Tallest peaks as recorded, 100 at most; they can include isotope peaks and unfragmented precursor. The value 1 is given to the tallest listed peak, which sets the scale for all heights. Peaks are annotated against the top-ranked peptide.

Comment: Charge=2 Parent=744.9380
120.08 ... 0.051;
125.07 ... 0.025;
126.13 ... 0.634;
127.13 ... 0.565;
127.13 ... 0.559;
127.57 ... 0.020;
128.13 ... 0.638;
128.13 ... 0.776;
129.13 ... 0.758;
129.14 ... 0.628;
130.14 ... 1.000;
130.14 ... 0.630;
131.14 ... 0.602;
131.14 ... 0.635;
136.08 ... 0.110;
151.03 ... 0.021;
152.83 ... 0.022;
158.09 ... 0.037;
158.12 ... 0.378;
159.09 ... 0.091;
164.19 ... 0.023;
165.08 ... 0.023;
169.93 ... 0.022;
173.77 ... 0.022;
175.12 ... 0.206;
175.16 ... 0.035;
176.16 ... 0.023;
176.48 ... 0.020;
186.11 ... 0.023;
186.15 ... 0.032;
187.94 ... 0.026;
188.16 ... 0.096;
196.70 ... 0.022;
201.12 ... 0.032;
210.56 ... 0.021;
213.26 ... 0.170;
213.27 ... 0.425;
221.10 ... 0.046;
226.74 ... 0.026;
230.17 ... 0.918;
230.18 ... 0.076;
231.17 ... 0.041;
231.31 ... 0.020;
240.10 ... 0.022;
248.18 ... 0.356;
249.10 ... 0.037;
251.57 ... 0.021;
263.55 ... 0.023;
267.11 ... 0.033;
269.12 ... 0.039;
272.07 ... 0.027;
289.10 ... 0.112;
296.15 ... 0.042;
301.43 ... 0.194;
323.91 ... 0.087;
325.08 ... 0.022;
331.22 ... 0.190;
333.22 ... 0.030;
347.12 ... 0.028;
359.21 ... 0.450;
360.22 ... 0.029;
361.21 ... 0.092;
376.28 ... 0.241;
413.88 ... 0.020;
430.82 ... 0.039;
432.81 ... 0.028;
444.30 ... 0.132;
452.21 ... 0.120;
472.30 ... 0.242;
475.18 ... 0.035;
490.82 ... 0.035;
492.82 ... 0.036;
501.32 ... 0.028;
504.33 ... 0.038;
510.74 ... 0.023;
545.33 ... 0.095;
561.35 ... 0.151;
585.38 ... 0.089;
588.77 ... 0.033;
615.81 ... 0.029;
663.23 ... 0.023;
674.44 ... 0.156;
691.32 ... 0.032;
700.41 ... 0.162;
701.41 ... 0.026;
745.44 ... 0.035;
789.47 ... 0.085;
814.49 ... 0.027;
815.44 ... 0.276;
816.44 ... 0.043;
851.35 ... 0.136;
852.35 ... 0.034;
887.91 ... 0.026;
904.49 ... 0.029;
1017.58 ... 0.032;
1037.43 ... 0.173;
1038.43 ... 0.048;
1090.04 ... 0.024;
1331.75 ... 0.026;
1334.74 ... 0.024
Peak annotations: y1 +K(+229.16) 376.28, y2 +Q 504.33, y3 +G 561.35, y4 +L 674.44, y5 +D 789.47, y6 +D 904.49, y7 +I 1017.58, b1 +(+229.16)-E 359.21, b2 +I 472.30, b3 +I 585.38, b4 +D 700.41, b5 +D 815.44, a1 331.22, a2 444.30, tag ion 230.17, reporter ion 126.13, reporter ion 127.13, reporter ion 127.13, reporter ion 128.13, reporter ion 128.13, reporter ion 129.13, reporter ion 129.14, reporter ion 130.14, reporter ion 130.14, reporter ion 131.14, reporter ion 131.14, tag ion+i 231.17, b1+i 360.22, b4+i 701.41, b5+i 816.44
Peptide call: (+229.16)-EIIDDLGQK(+229.16)
Assignment confidence: 99%
Modified residues: a TMT 6/10/11-plex tag on the N-terminus and a TMT 6/10/11-plex tag on K9 | Formula: C60[13C]8H115N13[15N]2O21 | Theoretical neutral mass: 1487.8601 Da | Precursor mass error: +0.9 ppm | Protein: tRNA (carboxymethyluridine(34)-5-O)-methyltransferase ALKBH8 (Alkbh8, Q80Y20) | Protein positions: 104-112 | Protein's organism: Mus musculus | Residues whose order the peaks leave open: none

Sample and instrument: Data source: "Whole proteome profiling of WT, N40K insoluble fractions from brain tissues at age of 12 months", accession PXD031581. Sample: Mus musculus. Sample details: run type: fraction series; material: hippocampus; time: 12 months of age; extract: RIPA-insoluble fraction (8 M urea, 2% SDS); tmt mix: wild type and N40K transgenic; fraction: 35. Protease for the digest: trypsin. Acquired on Q Exactive HF with HCD.